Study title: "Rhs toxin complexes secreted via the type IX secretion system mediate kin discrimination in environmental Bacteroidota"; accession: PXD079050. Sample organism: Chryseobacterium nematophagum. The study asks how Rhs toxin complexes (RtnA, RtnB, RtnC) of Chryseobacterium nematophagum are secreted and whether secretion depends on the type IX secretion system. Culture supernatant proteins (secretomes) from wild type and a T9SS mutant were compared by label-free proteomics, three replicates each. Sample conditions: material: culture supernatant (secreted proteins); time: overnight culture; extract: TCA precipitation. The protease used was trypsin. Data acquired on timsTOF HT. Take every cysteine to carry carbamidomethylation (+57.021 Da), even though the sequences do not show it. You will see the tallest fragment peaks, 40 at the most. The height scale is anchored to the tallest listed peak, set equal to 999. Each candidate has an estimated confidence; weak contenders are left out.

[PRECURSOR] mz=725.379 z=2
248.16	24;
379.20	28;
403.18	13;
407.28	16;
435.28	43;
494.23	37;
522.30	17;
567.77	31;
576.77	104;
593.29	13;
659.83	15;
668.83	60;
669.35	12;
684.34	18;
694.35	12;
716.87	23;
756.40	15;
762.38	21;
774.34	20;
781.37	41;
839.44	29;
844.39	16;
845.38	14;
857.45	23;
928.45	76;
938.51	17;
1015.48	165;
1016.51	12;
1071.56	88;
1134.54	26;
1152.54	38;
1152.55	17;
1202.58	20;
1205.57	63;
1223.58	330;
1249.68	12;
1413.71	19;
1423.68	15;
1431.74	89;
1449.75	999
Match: IIAHSFSTVDMTK
Est. probability: 0.99
Molecular formula: C64H104N16O20S | Monoisotopic mass: 1448.7334 Da | Bonds covered: 11 of 12 | Neutral mass: 1448.743 Da | Residues whose order the peaks leave open: T12-K13
Labelled peaks:
248.16	24 = y2;
379.20	28 = y3;
403.18	13 = internal STVD;
407.28	16 = a4;
435.28	43 = b4;
494.23	37 = y4;
522.30	17 = b5;
567.77	31 = y10-H2O 2+;
576.77	104 = y10 2+;
593.29	13 = y5;
659.83	15 = y12-H2O 2+;
668.83	60 = y12 2+;
669.35	12 = unassigned;
684.34	18 = unassigned;
694.35	12 = y6;
716.87	23 = precursor-NH3 2+;
756.40	15 = b7;
762.38	21 = unassigned;
774.34	20 = unassigned;
781.37	41 = y7;
839.44	29 = b8-H2O;
844.39	16 = unassigned;
845.38	14 = unassigned;
857.45	23 = b8;
928.45	76 = y8;
938.51	17 = b9-H2O;
1015.48	165 = y9;
1016.51	12 = unassigned;
1071.56	88 = b10;
1134.54	26 = y10-H2O;
1152.54	38 = y10;
1152.55	17 = unassigned;
1202.58	20 = b11;
1205.57	63 = y11-H2O;
1223.58	330 = y11;
1249.68	12 = unassigned;
1413.71	19 = unassigned;
1423.68	15 = unassigned;
1431.74	89 = unassigned;
1449.75	999 = precursor